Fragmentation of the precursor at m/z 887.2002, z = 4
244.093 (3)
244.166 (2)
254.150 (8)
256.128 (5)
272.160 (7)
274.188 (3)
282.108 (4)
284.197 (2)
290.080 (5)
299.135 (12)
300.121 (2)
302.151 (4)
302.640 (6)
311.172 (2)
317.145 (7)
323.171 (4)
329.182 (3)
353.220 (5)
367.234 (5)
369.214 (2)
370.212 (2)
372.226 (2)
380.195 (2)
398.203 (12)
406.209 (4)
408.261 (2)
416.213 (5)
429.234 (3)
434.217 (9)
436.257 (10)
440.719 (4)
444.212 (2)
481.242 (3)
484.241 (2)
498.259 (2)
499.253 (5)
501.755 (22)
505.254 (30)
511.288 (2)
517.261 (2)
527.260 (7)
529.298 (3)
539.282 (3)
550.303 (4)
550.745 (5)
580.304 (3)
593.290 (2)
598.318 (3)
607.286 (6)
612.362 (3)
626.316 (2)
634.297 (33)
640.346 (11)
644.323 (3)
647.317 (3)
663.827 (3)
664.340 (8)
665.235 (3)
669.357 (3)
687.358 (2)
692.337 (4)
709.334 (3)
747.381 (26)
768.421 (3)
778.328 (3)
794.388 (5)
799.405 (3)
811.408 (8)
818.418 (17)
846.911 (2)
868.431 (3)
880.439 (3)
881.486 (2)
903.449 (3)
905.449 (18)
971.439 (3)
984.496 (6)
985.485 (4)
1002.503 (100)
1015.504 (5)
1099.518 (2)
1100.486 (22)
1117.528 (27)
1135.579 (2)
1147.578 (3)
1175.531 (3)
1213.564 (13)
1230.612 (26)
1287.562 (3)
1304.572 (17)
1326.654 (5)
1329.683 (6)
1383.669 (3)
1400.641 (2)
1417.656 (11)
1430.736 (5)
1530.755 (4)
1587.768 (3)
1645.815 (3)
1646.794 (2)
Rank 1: GFPPGAINNFC(+57.02)EIIGITVSQTVLDPSALEAC(+57.02)VR
Posterior probability: 99%
Mods: carbamidomethylation on C11 and carbamidomethylation on C31 | Theoretical neutral mass: 3544.7694 Da | Precursor error: +0.6 ppm | Intensity explained: 69% | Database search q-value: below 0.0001 | Species: Echinococcus multilocularis | Measured neutral mass: 3544.772 Da
Interpreted peaks:
254.150,GIT-H2O internal
256.128,PSA internal
272.160,GIT internal
274.188,y2+
282.108,DPS-H2O internal
284.197,IIG internal
290.080,C(+57.02)E internal
299.135,SQT-H2O internal
300.121,DPS internal
302.151,b3+
311.172,QTV-H2O internal
317.145,SQT internal
323.171,PPGA internal
329.182,QTV internal
369.214,PSAL internal
416.213,TVSQ internal
429.234,TVLD internal
434.217,y3+
436.257,PPGAI internal
498.259,PSALE internal
501.755,y9++
505.254,y4+
527.260,b6+
634.297,y5+
640.346,b7+
747.381,y6+
818.418,y7+
868.431,b9+
905.449,y8+
984.496,y9-H2O+
985.485,y9-NH3+
1002.503,y9+
1015.504,b10+
1099.518,y10-H2O+
1117.528,y10+
1175.531,b11+
1230.612,y11+
1304.572,b12+
1329.683,y12+
1400.641,b13-NH3+
1417.656,b13+
1430.736,y13+
1587.768,b15+
1645.815,y15+

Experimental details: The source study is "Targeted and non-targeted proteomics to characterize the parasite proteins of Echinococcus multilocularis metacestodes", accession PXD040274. The sample under study is from Echinococcus multilocularis. The sample: material: metacestode vesicle tissue; method: nanoLC C18, Q Exactive, data-dependent label-free. Protease: trypsin. Which fragmentation method? HCD.